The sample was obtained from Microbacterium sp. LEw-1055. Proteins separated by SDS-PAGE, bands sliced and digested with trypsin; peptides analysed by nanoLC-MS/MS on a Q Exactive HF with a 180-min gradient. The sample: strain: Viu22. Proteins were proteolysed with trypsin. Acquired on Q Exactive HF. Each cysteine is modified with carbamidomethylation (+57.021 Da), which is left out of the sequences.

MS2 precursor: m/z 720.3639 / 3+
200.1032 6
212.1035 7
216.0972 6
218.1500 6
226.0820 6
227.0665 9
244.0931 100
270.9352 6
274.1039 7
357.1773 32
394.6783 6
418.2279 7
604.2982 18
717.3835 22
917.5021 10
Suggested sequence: DQLISDAQTQAASILADAEAK (confidence 90%)
Modified residues: none
Calculated monoisotopic mass: 2158.0754 Da
Explained intensity: 92%
Measured neutral mass: 2158.070 Da
Annotation: 200.1032 -> internal AQ | 216.0972 -> a2 | 218.1500 -> y2 | 226.0820 -> b2-H2O | 227.0665 -> b2-NH3 | 244.0931 -> b2 | 274.1039 -> internal SDA | 357.1773 -> b3 | 418.2279 -> y4 | 604.2982 -> y6 | 717.3835 -> y7 | 917.5021 -> y9